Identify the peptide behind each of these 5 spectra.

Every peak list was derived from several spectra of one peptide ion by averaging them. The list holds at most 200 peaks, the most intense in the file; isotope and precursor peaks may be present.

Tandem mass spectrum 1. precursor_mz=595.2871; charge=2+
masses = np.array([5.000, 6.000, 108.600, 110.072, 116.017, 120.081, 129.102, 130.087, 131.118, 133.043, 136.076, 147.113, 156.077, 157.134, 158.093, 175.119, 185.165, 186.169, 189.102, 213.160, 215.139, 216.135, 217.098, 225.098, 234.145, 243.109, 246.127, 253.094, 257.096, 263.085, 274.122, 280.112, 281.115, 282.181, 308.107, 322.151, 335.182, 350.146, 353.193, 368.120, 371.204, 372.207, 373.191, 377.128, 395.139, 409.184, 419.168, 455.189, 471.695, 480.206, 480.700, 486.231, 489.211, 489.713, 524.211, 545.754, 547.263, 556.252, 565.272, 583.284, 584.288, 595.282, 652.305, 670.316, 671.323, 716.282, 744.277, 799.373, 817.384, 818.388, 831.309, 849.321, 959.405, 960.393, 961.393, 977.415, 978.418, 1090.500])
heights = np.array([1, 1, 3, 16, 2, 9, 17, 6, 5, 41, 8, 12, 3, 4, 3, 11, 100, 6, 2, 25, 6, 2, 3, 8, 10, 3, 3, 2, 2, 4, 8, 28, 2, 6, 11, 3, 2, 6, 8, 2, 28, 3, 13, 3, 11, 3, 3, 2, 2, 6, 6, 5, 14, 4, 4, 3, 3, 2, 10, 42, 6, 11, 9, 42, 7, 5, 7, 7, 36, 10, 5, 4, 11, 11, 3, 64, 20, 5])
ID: VIC(cam)FSPDHSK (prob. 0.99)
Modified residues: carbamidomethylation on C3 | From protein: Galactose-1-phosphate uridylyltransferase (galT, P09148)
Peak identities: 110.072 [imm(H)] | 120.081 [imm(F)] | 129.102 [y1-H2O] | 130.087 [y1-NH3] | 133.043 [imm(C(cam))] | 147.113 [y1] | 185.165 [a2] | 186.169 [a2 isotope] | 213.160 [b2] | 216.135 [y2-H2O] | 225.098 [int(HS)] | 234.145 [y2] | 246.127 [int(IC(cam)-CO)] | 253.094 [int(DH)] | 274.122 [int(IC(cam))] | 280.112 [int(C(cam)F-CO)] | 281.115 [int(C(cam)F-CO) isotope] | 308.107 [int(C(cam)F)] | 350.146 [int(PDH)] | 353.193 [y3-H2O] | 371.204 [y3] | 372.207 [y3 isotope] | 373.191 [b3] | 377.128 [int(C(cam)FS-H2O)] | 395.139 [int(C(cam)FS)] | 480.206 [y8-H2O²⁺] | 480.700 [y8-NH3²⁺] | 486.231 [y4] | 489.211 [y8²⁺] | 489.713 [y8²⁺ isotope] | 545.754 [y9²⁺] | 565.272 [y5-H2O] | 583.284 [y5] | 584.288 [y5 isotope] | 595.282 [precursor²⁺] | 652.305 [y6-H2O] | 670.316 [y6] | 671.323 [y6 isotope] | 799.373 [y7-H2O] | 817.384 [y7] | 818.388 [y7 isotope] | 959.405 [y8-H2O] | 960.393 [y8-NH3] | 961.393 [y8-NH3 isotope] | 977.415 [y8] | 978.418 [y8 isotope] | 1090.500 [y9]

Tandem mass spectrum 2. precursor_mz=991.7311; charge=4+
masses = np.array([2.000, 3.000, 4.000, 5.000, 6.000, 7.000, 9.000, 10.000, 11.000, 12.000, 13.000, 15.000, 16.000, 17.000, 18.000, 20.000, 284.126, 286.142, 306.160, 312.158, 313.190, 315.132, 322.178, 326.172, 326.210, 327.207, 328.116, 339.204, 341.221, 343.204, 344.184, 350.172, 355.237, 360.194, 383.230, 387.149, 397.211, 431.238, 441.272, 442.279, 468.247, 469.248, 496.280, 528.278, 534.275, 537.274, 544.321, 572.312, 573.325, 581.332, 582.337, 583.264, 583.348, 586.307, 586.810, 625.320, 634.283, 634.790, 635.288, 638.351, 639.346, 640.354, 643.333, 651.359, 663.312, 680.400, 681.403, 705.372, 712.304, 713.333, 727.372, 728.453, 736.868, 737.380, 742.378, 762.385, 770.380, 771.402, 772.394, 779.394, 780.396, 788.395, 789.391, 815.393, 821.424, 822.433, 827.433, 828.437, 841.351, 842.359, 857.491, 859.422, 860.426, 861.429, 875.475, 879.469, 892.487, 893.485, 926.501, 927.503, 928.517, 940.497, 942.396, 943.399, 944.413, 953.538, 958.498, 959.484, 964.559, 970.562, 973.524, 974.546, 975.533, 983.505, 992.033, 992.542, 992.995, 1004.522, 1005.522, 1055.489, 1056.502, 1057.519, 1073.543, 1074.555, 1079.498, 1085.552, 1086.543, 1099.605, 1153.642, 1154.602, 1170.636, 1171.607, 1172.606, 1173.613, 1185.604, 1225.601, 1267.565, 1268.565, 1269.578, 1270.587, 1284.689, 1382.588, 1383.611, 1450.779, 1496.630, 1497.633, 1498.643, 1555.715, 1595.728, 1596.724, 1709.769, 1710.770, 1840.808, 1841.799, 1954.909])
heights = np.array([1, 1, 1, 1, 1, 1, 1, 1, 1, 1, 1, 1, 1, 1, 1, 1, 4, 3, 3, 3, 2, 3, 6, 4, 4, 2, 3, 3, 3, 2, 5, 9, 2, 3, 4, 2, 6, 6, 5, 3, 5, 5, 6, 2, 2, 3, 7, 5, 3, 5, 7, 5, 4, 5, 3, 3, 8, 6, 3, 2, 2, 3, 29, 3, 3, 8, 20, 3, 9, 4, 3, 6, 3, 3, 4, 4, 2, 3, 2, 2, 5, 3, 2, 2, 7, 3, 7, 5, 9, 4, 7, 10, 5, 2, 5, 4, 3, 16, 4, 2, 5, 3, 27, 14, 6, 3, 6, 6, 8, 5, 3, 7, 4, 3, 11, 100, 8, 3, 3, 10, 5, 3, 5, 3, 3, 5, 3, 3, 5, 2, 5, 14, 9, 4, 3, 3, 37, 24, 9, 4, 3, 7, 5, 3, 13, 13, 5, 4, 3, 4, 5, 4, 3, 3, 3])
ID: VLEVMSEAVNVIAEGEVLQLMNVNDPDITEENYMR (prob. 0.99)
Modified residues: none | From protein: Octaprenyl diphosphate synthase (ispB, P0AD57)
Peak identities: 286.142 [int(GEV)] | 306.160 [y2] | 313.190 [int(VNV)] | 326.172 [int(PDI)] | 327.207 [int(NVI)] | 328.116 [int(DPD)] | 341.221 [int(VLQ)] | 344.184 [int(ITE)] | 355.237 [int(LQL)] | 387.149 [int(AEGE)] | 441.272 [b4] | 442.279 [b4 isotope] | 544.321 [a5] | 572.312 [b5] | 573.325 [b5 isotope] | 583.264 [y4] | 634.283 [y10²⁺] | 634.790 [y10²⁺ isotope] | 635.288 [y10²⁺ 2nd isotope] | 712.304 [y5] | 770.380 [b7-H2O] | 788.395 [b7] | 789.391 [b7 isotope] | 841.351 [y6] | 842.359 [y6 isotope] | 859.422 [b8] | 860.426 [b8 isotope] | 861.429 [b8 2nd isotope] | 940.497 [b9-H2O] | 942.396 [y7] | 943.399 [y7 isotope] | 944.413 [y7 2nd isotope] | 958.498 [b9] | 1055.489 [y8] | 1056.502 [y8 isotope] | 1057.519 [y8 2nd isotope] | 1154.602 [b11-NH3] | 1171.607 [b11] | 1172.606 [b11 isotope] | 1173.613 [b11 2nd isotope] | 1267.565 [y10] | 1268.565 [y10 isotope] | 1269.578 [y10 2nd isotope] | 1270.587 [y10 3rd isotope] | 1284.689 [b12] | 1382.588 [y11] | 1383.611 [y11 isotope] | 1496.630 [y12] | 1497.633 [y12 isotope] | 1498.643 [y12 2nd isotope] | 1595.728 [y13] | 1596.724 [y13 isotope] | 1709.769 [y14] | 1710.770 [y14 isotope] | 1840.808 [y15] | 1841.799 [y15 isotope]

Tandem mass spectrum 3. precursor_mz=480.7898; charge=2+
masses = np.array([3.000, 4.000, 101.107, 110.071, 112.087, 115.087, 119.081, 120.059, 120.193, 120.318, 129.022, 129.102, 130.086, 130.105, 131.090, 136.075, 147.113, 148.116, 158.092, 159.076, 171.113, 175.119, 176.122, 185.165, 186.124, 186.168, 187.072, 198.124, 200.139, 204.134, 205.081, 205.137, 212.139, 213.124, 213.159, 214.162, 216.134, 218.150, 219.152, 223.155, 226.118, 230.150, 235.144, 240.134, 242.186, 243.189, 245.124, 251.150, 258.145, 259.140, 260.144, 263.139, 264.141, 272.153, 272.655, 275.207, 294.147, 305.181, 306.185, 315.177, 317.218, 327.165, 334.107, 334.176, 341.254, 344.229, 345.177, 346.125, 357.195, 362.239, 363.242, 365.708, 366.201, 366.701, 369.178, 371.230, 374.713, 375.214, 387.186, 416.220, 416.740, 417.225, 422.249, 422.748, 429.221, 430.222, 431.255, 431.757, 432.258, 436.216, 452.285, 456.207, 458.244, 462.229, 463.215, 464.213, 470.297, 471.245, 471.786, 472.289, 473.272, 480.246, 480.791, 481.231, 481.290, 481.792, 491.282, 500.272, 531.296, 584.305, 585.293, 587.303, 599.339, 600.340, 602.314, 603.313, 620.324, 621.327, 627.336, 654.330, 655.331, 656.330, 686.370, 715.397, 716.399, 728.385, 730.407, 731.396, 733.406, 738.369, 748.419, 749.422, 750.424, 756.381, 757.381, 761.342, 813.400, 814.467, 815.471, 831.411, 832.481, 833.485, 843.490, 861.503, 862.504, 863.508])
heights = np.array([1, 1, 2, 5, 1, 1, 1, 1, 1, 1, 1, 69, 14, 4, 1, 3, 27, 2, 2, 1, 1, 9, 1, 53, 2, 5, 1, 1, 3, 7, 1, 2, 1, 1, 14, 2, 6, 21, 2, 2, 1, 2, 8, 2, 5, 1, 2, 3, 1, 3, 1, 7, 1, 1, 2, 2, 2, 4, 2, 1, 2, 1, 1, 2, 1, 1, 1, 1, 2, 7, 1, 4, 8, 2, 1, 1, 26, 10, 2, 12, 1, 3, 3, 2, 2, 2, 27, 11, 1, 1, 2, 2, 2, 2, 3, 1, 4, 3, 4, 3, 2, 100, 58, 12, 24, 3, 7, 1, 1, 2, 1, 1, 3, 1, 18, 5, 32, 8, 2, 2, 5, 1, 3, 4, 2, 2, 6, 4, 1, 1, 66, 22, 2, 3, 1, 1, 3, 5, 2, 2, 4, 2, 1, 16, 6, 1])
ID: VLKEESKK (prob. 0.99)
Modified residues: none | From protein: Inducible lysine decarboxylase (cadA, P0A9H3)
Peak identities: 101.107 [imm(K)] | 129.102 [y1-H2O] | 130.086 [y1-NH3] | 130.105 [y1-H2O isotope] | 131.090 [y1-NH3 isotope] | 147.113 [y1] | 148.116 [y1 isotope] | 185.165 [a2] | 186.168 [a2 isotope] | 198.124 [int(SK-H2O)] | 213.159 [b2] | 214.162 [b2 isotope] | 216.134 [int(SK)] | 230.150 [int(KE-CO)] | 240.134 [int(KE-H2O)] | 242.186 [int(LK)] | 243.189 [int(LK) isotope] | 258.145 [int(KE)] | 275.207 [y2] | 327.165 [int(ESK-H2O)] | 341.254 [b3] | 344.229 [y3-H2O] | 345.177 [int(ESK)] | 346.125 [int(EES)] | 362.239 [y3] | 363.242 [y3 isotope] | 365.708 [y6-H2O²⁺] | 366.201 [y6-NH3²⁺] | 366.701 [y6-NH3²⁺ isotope] | 369.178 [int(KEE-H2O)] | 371.230 [int(LKE)] | 374.713 [y6²⁺] | 375.214 [y6²⁺ isotope] | 387.186 [int(KEE)] | 422.249 [y7-H2O²⁺] | 422.748 [y7-H2O²⁺ isotope] | 431.255 [y7²⁺] | 431.757 [y7²⁺ isotope] | 432.258 [y7²⁺ 2nd isotope] | 452.285 [b4-H2O] | 470.297 [b4] | 471.786 [precursor-H2O²⁺] | 472.289 [precursor-H2O²⁺ isotope] | 473.272 [y4-H2O] | 480.791 [precursor²⁺] | 481.290 [precursor²⁺ isotope] | 481.792 [precursor²⁺ 2nd isotope] | 491.282 [y4] | 500.272 [int(LKEE)] | 599.339 [b5] | 600.340 [b5 isotope] | 602.314 [y5-H2O] | 603.313 [y5-H2O isotope] | 620.324 [y5] | 621.327 [y5 isotope] | 686.370 [b6] | 730.407 [y6-H2O] | 731.396 [y6-NH3] | 748.419 [y6] | 749.422 [y6 isotope] | 750.424 [y6 2nd isotope] | 814.467 [b7] | 815.471 [b7 isotope] | 843.490 [y7-H2O] | 861.503 [y7] | 862.504 [y7 isotope] | 863.508 [y7 2nd isotope]

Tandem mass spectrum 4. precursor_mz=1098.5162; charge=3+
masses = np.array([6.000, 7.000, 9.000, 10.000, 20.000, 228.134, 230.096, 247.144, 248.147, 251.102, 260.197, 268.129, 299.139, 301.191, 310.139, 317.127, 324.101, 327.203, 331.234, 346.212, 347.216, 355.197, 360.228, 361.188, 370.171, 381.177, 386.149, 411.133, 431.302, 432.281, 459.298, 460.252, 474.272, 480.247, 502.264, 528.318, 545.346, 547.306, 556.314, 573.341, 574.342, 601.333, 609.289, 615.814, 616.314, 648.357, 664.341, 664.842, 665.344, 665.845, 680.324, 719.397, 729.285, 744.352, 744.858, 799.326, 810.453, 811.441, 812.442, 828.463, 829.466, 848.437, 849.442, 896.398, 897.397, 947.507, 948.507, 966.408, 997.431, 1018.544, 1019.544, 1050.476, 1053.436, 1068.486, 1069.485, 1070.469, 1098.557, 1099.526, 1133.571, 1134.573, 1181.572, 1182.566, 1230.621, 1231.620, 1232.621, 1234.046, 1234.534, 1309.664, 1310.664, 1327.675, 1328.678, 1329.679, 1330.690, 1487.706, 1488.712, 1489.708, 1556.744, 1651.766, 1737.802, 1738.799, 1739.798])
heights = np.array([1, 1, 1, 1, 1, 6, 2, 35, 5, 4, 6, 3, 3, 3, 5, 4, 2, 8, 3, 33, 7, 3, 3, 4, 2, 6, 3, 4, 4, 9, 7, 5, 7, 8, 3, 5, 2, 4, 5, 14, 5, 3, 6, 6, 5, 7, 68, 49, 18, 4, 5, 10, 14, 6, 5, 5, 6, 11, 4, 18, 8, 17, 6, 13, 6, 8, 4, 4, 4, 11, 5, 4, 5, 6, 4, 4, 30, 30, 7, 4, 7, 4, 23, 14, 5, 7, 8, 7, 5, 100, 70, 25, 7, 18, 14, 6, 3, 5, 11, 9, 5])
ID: VFVINPGTPN(deam)AEC(cam)GVSYC(cam)PPDAVEATDTALK (prob. 0.99)
Modified residues: deamidation on N10, carbamidomethylation on C13 and carbamidomethylation on C18 | From protein: Fe/S biogenesis protein NfuA (nfuA, P63020)
Peak identities: 228.134 [int(IN)] | 247.144 [b2] | 248.147 [b2 isotope] | 251.102 [int(SY)] | 260.197 [y2] | 310.139 [int(PPD)] | 317.127 [int(C(cam)GV)] | 324.101 [int(YC(cam))] | 327.203 [int(VIN)] | 331.234 [y3] | 346.212 [b3] | 347.216 [b3 isotope] | 360.228 [int(FVI)] | 370.171 [int(NPGT)] | 381.177 [int(PPDA)] | 411.133 [int(SYC(cam))] | 431.302 [a4] | 432.281 [y4] | 459.298 [b4] | 474.272 [int(FVIN)] | 480.247 [int(PPDAV)] | 545.346 [a5] | 547.306 [y5] | 556.314 [b5-NH3] | 573.341 [b5] | 574.342 [b5 isotope] | 609.289 [int(PPDAVE)] | 615.814 [y12²⁺] | 616.314 [y12²⁺ isotope] | 648.357 [y6] | 664.341 [y13²⁺] | 664.842 [y13²⁺ isotope] | 665.344 [y13²⁺ 2nd isotope] | 665.845 [y13²⁺ 3rd isotope] | 719.397 [y7] | 744.352 [y14²⁺] | 744.858 [y14²⁺ isotope] | 810.453 [b8-H2O] | 811.441 [b8-NH3] | 812.442 [b8-NH3 isotope] | 828.463 [b8] | 829.466 [b8 isotope] | 848.437 [y8] | 849.442 [y8 isotope] | 947.507 [y9] | 948.507 [y9 isotope] | 1018.544 [y10] | 1019.544 [y10 isotope] | 1133.571 [y11] | 1134.573 [y11 isotope] | 1230.621 [y12] | 1231.620 [y12 isotope] | 1232.621 [y12 2nd isotope] | 1309.664 [y13-H2O] | 1310.664 [y13-H2O isotope] | 1327.675 [y13] | 1328.678 [y13 isotope] | 1329.679 [y13 2nd isotope] | 1330.690 [y13 3rd isotope] | 1487.706 [y14] | 1488.712 [y14 isotope] | 1489.708 [y14 2nd isotope] | 1556.744 [b15] | 1737.802 [y16] | 1738.799 [y16 isotope] | 1739.798 [y16 2nd isotope]

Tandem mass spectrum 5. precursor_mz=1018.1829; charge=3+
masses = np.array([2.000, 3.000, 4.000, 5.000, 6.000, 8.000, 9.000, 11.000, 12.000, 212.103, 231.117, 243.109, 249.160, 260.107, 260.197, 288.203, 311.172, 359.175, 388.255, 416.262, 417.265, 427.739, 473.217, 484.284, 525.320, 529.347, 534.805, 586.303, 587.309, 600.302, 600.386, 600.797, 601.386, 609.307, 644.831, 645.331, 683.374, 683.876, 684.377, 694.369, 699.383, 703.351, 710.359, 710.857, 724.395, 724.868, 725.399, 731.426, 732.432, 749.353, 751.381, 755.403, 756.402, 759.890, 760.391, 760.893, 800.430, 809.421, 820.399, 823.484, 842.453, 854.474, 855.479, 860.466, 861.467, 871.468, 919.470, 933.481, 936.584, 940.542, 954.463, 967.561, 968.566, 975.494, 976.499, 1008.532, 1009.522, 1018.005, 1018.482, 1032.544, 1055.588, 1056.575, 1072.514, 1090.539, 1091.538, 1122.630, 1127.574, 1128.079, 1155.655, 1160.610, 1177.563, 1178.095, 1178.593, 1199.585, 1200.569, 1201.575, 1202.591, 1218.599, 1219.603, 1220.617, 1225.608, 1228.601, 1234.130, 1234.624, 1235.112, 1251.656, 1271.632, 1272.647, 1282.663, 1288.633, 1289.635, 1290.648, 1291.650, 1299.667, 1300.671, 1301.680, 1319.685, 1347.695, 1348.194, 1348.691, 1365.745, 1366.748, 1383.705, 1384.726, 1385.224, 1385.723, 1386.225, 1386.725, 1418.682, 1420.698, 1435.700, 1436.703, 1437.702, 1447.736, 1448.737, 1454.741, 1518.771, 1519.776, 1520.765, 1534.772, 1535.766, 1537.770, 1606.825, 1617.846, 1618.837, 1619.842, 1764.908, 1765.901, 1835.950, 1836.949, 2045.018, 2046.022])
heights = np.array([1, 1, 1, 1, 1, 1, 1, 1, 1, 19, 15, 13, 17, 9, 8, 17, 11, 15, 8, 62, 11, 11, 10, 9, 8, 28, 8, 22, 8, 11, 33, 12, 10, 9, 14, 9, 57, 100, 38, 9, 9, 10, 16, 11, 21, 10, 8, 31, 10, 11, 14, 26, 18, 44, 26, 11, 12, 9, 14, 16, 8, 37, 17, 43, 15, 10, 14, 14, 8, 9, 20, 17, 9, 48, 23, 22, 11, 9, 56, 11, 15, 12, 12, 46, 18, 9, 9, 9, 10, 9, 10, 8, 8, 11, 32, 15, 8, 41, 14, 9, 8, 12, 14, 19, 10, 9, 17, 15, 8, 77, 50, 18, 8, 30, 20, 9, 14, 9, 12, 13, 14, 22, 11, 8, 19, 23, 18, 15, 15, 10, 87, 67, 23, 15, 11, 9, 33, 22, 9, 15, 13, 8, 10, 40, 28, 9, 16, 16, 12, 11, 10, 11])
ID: VMQNLLTAHPDVQAVFAQNDEMALGALR (prob. 0.99)
Modified residues: none | From protein: Ribose import binding protein RbsB (rbsB, P02925)
Peak identities: 231.117 [b2] | 243.109 [int(QN)] | 260.107 [int(MQ)] | 288.203 [y2] | 359.175 [b3] | 416.262 [y4] | 417.265 [y4 isotope] | 473.217 [b4] | 529.347 [y5] | 586.303 [b5] | 587.309 [b5 isotope] | 600.302 [y11-H2O²⁺] | 600.386 [y6] | 600.797 [y11-H2O²⁺ isotope] | 601.386 [y6 isotope] | 609.307 [y11²⁺] | 699.383 [b6] | 731.426 [y7] | 732.432 [y7 isotope] | 751.381 [b14-NH3²⁺] | 759.890 [b14²⁺] | 760.391 [b14²⁺ isotope] | 760.893 [b14²⁺ 2nd isotope] | 800.430 [b7] | 809.421 [b15²⁺] | 842.453 [y8-H2O] | 860.466 [y8] | 861.467 [y8 isotope] | 871.468 [b8] | 975.494 [y9] | 976.499 [y9 isotope] | 1008.532 [b9] | 1009.522 [b9 isotope] | 1072.514 [y10-NH3] | 1199.585 [y11-H2O] | 1200.569 [y11-NH3] | 1201.575 [y11-NH3 isotope] | 1202.591 [y11-NH3 2nd isotope] | 1225.608 [y23-NH3²⁺] | 1234.130 [y23²⁺] | 1234.624 [y23²⁺ isotope] | 1235.112 [y23²⁺ 2nd isotope] | 1288.633 [y12] | 1289.635 [y12 isotope] | 1290.648 [y12 2nd isotope] | 1291.650 [y12 3rd isotope] | 1319.685 [b12] | 1418.682 [y13-NH3] | 1435.700 [y13] | 1436.703 [y13 isotope] | 1437.702 [y13 2nd isotope] | 1447.736 [b13] | 1448.737 [b13 isotope] | 1518.771 [b14] | 1519.776 [b14 isotope] | 1520.765 [b14 2nd isotope] | 1534.772 [y14] | 1535.766 [y14 isotope] | 1617.846 [b15] | 1618.837 [b15 isotope] | 1619.842 [b15 2nd isotope] | 1764.908 [b16] | 1765.901 [b16 isotope] | 1835.950 [b17] | 1836.949 [b17 isotope] | 2045.018 [y19] | 2046.022 [y19 isotope]

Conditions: The sample was taken from Escherichia coli. The method of fragmentation was HCD.